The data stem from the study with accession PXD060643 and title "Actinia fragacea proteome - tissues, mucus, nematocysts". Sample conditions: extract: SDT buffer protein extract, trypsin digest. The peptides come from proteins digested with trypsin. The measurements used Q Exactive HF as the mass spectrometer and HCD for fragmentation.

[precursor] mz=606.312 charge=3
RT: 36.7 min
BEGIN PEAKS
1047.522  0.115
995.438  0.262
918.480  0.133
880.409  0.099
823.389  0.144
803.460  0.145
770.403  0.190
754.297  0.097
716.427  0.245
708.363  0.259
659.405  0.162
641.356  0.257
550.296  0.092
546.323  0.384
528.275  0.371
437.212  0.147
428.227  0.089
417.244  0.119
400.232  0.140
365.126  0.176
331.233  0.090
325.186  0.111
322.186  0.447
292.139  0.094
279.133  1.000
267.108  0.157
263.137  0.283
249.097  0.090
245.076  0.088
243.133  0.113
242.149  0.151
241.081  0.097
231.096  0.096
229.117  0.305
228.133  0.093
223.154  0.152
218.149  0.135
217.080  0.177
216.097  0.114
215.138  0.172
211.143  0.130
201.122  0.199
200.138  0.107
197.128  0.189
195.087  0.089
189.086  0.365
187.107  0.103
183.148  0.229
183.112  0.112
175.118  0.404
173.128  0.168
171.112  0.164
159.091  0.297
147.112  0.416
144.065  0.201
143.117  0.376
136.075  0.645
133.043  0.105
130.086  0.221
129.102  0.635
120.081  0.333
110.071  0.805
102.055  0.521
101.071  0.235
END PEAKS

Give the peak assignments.
101.071 immonium Q
102.055 immonium E
129.102 y1-18
130.086 y1-17
147.112 y1
183.112 b2-17
200.138 b2
201.122 y2-17
218.149 y2
325.186 b4-17
331.233 y3
528.275 b6
546.323 y5
641.356 b7
659.405 y6
716.427 y7
770.403 b8
803.460 y8
918.480 y9
1047.522 y10

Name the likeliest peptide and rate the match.
* KAAAGELEEDSGLSQLAK	0.99

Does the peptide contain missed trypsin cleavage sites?
Cleavage did not occur after K1; the total is 1.

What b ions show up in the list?
b2, b6, b7 and b8.